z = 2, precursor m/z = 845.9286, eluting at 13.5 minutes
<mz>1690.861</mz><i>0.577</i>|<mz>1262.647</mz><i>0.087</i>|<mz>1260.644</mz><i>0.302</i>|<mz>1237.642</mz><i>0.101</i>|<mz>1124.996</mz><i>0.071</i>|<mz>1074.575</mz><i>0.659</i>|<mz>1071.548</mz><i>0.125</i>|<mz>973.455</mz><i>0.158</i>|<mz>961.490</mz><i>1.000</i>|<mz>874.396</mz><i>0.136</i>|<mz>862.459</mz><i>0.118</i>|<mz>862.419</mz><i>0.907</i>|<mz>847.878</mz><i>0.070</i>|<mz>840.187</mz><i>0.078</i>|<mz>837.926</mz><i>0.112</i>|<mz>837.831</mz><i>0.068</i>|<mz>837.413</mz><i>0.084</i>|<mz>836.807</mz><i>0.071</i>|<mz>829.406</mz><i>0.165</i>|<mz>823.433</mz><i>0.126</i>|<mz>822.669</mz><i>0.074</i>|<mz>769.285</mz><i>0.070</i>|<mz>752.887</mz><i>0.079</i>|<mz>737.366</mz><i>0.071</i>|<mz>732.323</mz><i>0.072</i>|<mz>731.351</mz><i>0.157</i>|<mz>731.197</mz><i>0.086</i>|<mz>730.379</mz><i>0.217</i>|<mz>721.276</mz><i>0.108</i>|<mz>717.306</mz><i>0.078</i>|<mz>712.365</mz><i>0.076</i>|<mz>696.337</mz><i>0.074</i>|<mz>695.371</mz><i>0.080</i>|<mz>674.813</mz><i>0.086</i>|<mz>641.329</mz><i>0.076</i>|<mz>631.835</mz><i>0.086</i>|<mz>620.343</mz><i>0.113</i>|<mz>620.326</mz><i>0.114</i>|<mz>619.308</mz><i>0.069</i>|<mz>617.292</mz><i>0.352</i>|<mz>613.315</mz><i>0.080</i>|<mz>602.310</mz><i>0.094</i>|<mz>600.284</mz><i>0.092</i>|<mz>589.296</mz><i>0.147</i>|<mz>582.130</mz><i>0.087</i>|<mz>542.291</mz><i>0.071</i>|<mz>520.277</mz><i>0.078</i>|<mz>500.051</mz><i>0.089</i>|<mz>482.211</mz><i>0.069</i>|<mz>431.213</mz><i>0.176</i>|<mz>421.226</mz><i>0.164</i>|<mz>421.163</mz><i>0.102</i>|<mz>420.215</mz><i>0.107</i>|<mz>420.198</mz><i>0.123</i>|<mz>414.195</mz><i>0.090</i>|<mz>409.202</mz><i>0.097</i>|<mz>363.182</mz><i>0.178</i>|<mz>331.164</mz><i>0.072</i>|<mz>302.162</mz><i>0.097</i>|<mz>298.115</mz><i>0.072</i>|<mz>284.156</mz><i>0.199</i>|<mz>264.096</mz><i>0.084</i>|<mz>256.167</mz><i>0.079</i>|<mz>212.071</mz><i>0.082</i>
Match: TSIEWIVNQTVGSEK
Confidence: very high
Other possibilities: none found
Precursor error: -8.7 ppm
Explained intensity: 56%
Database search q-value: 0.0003
Protein match: Ly6/PLAUR domain containing 10 (Lypd10, Q810N3)
Location: 41-55
Taxon: Mus musculus
Neutral mass: 1689.843 Da
Fragment ions:
- y9, 961.49
- y8, 862.42
- y10, 1074.58
- p, 1690.86
- b5, 617.29
- y11, 1260.64
- b6, 730.38
- b3-18, 284.16
- y3, 363.18
- b4, 431.21
- y7-17, 731.35
- a5, 589.30
- b9, 1071.55
- y6, 620.33
- y4, 420.22
- y6-18, 602.31
- p-17^2, 837.41
- b6-18, 712.37

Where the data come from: The sample analysed here came from Mus musculus. Digestion: trypsin. Instrument: timsTOF Pro.